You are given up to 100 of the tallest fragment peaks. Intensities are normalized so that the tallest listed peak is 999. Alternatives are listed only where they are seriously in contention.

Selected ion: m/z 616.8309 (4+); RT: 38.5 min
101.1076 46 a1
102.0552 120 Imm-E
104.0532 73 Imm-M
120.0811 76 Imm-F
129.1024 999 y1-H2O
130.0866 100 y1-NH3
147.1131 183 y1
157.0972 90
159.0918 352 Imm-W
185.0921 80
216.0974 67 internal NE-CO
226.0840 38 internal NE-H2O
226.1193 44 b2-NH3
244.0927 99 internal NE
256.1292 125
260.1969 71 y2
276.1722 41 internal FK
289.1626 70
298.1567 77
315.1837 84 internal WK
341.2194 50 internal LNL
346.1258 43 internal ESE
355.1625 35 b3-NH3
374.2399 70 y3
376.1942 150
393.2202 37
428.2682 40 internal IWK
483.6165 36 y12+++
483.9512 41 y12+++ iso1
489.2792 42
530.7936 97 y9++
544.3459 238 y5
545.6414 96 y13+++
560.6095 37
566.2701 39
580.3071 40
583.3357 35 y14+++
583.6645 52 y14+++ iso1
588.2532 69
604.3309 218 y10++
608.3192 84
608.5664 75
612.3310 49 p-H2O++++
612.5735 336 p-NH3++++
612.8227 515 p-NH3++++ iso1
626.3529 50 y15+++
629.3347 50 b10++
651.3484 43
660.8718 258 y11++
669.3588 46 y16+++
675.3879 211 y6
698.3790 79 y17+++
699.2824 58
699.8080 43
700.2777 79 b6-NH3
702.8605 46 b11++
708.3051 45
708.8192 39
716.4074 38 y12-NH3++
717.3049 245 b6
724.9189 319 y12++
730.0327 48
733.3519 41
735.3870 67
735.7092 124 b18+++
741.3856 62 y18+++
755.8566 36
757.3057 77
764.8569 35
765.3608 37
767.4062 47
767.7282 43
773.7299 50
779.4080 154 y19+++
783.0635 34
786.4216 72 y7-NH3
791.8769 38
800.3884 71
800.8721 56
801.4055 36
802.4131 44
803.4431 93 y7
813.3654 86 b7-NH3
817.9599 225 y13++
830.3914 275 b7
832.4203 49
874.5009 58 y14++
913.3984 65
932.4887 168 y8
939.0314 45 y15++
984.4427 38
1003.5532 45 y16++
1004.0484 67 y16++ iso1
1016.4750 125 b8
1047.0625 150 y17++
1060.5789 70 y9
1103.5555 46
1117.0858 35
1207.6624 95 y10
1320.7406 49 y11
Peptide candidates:
* KNESEEIWKIFKEQMGLNLK 99%
Modified residues: none | Formula: C111H178N28O33S | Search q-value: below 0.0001 | Taxon: Methanococcus maripaludis

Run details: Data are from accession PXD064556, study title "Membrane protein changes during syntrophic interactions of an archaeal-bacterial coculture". Species listed for the study: Nitratidesulfovibrio vulgaris str. Hildenborough and Methanococcus maripaludis S2. Sample conditions: treatment: monoculture; material: whole cells; medium: CCMA medium, anaerobic, 37 °C; time: stationary phase. The protease here was trypsin. Instrument and fragmentation method: Orbitrap Exploris 480, HCD.